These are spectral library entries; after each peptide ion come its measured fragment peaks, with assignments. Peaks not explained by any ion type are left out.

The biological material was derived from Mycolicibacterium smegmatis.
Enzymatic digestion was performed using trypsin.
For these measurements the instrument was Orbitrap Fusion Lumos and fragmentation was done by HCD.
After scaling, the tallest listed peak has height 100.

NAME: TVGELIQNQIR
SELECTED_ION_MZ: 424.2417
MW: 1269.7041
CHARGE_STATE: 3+
(173.128,91.60) "a2"
(175.118,40.77) "y1"
(187.070,24.19) "internal GE"
(201.122,46.90) "b2"
(243.108,11.04) "internal QN"
(288.202,20.96) "y2"
(300.154,50.51) "internal GEL"
(369.176,13.83) "b4-H2O"
(387.185,25.74) "b4"
(416.260,16.99) "y3"
(482.259,30.88) "b5-H2O"
(500.269,19.29) "b5"
(513.275,15.47) "y4-NH3"
(530.302,100.00) "y4"
(641.334,58.53) "y5-NH3"
(658.360,85.91) "y5"
(771.444,13.23) "y6"
(884.525,4.37) "y7"
How sure: 99%